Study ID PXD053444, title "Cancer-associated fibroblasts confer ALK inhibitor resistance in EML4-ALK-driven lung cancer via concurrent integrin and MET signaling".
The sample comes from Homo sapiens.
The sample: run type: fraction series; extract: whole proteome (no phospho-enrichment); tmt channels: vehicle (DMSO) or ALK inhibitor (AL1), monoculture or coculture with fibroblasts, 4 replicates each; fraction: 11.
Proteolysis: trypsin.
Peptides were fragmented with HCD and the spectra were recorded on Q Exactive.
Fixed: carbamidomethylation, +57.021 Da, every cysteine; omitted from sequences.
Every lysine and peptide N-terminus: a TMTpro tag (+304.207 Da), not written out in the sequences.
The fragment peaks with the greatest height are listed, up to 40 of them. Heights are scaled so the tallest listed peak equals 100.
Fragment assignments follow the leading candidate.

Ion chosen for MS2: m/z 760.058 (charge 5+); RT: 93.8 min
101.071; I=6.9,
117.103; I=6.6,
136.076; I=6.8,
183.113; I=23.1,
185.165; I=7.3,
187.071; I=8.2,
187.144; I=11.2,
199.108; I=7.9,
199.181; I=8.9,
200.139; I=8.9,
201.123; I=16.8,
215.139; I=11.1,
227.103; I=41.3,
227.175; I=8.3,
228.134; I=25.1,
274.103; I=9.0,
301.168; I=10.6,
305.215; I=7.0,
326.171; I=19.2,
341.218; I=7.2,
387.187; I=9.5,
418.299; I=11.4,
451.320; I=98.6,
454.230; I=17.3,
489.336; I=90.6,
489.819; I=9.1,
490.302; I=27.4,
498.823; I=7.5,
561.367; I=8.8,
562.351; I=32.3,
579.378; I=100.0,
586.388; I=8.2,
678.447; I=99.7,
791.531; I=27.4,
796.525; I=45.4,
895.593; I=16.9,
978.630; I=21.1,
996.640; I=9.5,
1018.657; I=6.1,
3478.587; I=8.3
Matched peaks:
y1 +K: 451.320
y2 +Q: 579.378
y3 +V: 678.447
y4 +I: 791.531
y6 +NL: 1018.657
b1 +L: 418.299
b2 +A: 489.336
b3 +P: 586.388
b5 +PL: 796.525
b6 +V: 895.593
b7 +T: 996.640
y2-18: 561.367
y2-17: 562.351
b7-18: 978.630
int(VT-18): 183.113
int(GE): 187.071
int(TL-28): 187.144
int(EP-28): 199.108
int(LL-28): 199.181
int(VQ-28): 200.139
int(VT): 201.123
int(TL): 215.139
int(EP): 227.103
int(LL): 227.175
int(VQ): 228.134
int(SGE): 274.103
int(PEV): 326.171
int(INL): 341.218
int(LSGE): 387.187
int(PEVQ): 454.230
imm Q: 101.071
imm Y: 136.076
whole tag: 305.215
Suggested sequence: LAPPLVTLLSGEPEVQYVALRNINLIVQK
Assignment confidence: fairly high
Modifications: only the fixed ones; Formula: C163[13C]14H297N39[15N]4O47; Share of listed intensity explained: 92%; Backbone bonds with an ion: 11 of 28; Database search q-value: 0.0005; Species: Homo sapiens; Measured neutral mass: 3795.254 Da; Residues the ladder does not order: P4-L5, L8-I23, N24-L25